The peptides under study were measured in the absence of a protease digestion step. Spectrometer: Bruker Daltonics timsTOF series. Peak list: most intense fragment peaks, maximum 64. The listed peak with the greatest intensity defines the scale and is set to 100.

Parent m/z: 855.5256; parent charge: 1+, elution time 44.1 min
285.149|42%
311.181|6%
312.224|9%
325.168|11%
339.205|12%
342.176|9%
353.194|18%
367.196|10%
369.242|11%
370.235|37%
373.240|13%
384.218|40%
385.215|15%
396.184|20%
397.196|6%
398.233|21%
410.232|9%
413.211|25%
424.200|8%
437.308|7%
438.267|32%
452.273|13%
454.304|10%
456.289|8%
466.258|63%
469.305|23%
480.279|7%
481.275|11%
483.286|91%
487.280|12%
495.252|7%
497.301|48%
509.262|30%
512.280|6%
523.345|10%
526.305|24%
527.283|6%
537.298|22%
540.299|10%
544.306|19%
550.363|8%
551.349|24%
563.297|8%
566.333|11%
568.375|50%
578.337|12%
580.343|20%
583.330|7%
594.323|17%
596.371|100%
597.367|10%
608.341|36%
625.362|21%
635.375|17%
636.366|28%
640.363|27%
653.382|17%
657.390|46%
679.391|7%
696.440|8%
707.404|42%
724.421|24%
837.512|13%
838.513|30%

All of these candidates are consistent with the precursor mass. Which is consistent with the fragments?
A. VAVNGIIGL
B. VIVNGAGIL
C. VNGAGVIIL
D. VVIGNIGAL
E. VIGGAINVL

D, VVIGNIGAL.

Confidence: 0.99
Assignments:
y4+	373.240
y5+	487.280
y6+	544.306
y7+	657.390
b3+	312.224
b4+	369.242
b5+	483.286
b6+	596.371
b7+	653.382
b8+	724.421
y6-NH3+	527.283
y7-NH3+	640.363
b5-NH3+	466.258
b7-H2O+	635.375
b7-NH3+	636.366
b8-NH3+	707.404
a6+	568.375
a8+	696.440
parent-H2O+	837.512
parent-NH3+	838.513
internal-IGN	285.149
internal-GNIG	342.176
internal-VIGN	384.218
internal-IGNI	398.233
internal-VIGN M+1	385.215
b6+ M+1	597.367